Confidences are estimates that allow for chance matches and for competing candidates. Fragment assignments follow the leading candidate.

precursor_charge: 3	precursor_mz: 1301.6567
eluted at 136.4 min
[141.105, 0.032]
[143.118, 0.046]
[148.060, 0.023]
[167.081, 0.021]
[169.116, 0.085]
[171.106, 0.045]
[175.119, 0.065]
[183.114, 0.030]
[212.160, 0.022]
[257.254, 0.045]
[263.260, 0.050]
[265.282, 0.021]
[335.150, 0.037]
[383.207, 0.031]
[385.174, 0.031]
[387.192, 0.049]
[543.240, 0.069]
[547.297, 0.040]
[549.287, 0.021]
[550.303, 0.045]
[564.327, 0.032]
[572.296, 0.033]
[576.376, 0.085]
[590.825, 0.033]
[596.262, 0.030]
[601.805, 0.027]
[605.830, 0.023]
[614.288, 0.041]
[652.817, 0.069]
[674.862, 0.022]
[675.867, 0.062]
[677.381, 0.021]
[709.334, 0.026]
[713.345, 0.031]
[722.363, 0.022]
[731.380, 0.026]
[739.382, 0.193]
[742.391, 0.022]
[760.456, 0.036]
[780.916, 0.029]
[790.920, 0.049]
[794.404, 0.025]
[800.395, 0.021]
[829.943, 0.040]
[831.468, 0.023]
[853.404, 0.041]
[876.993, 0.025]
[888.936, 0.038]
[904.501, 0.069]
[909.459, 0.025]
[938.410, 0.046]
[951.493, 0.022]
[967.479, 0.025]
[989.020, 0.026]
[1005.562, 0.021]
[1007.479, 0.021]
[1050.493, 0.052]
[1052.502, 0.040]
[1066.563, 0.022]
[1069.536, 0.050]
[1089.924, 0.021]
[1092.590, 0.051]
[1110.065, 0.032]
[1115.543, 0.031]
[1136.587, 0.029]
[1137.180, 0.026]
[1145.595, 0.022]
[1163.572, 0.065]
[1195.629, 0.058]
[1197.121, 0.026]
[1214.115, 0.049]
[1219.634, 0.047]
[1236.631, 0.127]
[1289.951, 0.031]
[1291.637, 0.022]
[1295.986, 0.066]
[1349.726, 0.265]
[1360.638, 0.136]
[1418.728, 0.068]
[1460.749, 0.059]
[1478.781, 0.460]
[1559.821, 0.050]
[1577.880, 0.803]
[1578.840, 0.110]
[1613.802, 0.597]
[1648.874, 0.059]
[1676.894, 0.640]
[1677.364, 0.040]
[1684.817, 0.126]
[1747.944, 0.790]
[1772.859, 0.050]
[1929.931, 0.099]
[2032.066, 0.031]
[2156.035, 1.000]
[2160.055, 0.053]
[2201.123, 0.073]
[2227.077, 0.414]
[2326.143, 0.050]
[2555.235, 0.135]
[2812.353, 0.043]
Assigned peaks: 175.119 y1; 335.150 y2; 549.287 y4; 1050.493 y9; 1360.638 y13; 709.334 y14^2; 1613.802 y16; 1684.817 y17; 1929.931 y20; 2156.035 y22; 2227.077 y23; 2326.143 y24; 1163.572 y24^2; 576.376 b3; 760.456 b5; 904.501 b7; 1005.562 b8; 1092.590 b9; 1236.631 b11; 1349.726 b12; 1478.781 b13; 1676.894 b15; 1747.944 b16; 1460.749 b13-H2O; 1559.821 b14-H2O; 2201.123 b21-H2O; 1295.986 p-NH3^3; 385.174 int. PEGT; 543.240 int. PEGTSA
Best match: [TMTpro]-LASPSGSTSSGLEVVAPEGTSAPVGGPGVLDDSATIC[Carbamidomethyl]R
Confidence: high, 99%
Alternatives: none
Chemical formula: C158[13C]7H273N43[15N]2O61S
Precursor error: -1.5 ppm
Matched intensity: 61%
Bond coverage: 20 of 37
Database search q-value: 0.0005
Observed mass: 3901.948 Da

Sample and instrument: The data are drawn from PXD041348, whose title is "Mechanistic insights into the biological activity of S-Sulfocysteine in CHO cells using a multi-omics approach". Origin (species): Cricetulus griseus. The sample: run type: fraction series; strain: CHO-K1 GS; material: cells; extract: tryptic peptides, high pH reversed-phase fraction; fraction: fraction 2. Enzyme: trypsin. The experiment used timsTOF Pro as its mass spectrometer.